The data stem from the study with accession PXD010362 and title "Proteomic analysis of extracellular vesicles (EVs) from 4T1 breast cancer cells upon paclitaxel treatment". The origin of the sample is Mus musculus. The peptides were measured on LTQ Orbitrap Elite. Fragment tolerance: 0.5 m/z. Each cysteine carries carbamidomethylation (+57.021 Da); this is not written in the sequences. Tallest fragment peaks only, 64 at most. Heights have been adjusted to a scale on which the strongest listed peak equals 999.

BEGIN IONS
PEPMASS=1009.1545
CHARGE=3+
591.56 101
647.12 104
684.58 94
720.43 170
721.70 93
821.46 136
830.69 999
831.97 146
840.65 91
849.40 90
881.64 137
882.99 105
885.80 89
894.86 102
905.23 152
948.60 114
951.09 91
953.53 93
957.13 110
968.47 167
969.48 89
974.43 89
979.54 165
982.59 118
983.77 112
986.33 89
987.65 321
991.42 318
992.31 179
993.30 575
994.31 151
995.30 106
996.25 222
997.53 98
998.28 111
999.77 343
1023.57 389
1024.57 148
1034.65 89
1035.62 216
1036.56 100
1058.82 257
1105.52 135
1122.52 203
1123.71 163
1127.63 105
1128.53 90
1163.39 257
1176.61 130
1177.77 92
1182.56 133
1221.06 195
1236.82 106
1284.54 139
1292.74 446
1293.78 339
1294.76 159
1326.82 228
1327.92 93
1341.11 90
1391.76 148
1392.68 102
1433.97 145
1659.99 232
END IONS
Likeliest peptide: GQCIKDAHLPPGSMAAVGLSWEECKQR 99%
Mods: only the fixed ones; Precursor error: +1.6 ppm; Share of listed intensity explained: 39%; Source protein: Fatty acid synthase (Fasn, P19096); Observed mass: 3024.442 Da; Residues whose order the peaks leave open: G1-C3, K5-H8, G12-A16, G18-L19, C24-R27
Peak annotations: y(4) 591.56; y(10)++ 647.12; y(5) 720.43; y(6) 849.40; y(16)++ 905.23; y(17)++ 953.53; y(18)-H2O++ 993.30; b(20)++ 996.25; b(9) 1023.57; b(9) isotope 1024.57; y(7) 1035.62; y(7) isotope 1036.56; y(19)++ 1058.82; y(8)-NH3 1105.52; y(8) 1122.52; y(8) isotope 1123.71; y(23)++ 1284.54; y(10) 1292.74; y(10) isotope 1293.78; y(24)++ 1341.11; y(11) 1391.76; y(11) isotope 1392.68